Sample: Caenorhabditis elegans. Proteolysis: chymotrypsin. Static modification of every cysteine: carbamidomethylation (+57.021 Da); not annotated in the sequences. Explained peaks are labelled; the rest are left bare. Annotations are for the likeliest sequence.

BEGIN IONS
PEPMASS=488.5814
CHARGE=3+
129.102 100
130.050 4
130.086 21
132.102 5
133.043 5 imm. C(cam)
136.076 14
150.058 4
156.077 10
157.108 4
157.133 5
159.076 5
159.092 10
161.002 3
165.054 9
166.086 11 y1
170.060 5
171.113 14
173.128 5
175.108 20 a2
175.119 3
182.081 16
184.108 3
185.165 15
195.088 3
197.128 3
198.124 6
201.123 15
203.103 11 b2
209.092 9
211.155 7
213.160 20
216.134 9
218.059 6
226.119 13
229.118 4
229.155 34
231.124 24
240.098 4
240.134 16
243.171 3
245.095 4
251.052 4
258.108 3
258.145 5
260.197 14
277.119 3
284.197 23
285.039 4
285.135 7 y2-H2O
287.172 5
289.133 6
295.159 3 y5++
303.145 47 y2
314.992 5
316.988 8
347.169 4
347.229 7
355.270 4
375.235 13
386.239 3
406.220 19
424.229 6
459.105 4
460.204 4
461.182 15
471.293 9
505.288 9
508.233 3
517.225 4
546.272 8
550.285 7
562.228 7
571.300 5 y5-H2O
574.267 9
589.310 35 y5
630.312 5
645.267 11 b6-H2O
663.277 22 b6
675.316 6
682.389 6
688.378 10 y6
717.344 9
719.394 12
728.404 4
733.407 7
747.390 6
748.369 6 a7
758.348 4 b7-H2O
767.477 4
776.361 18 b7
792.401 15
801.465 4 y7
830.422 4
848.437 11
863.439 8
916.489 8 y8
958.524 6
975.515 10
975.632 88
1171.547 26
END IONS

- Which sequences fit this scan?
  TTGCKDIVTGKHF (0.99)

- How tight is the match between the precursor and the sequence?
  By calculation the m/z is 488.5819, which means an error of -1.0 ppm.

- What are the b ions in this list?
  b2, b6 and b7.

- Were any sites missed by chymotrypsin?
  It has none.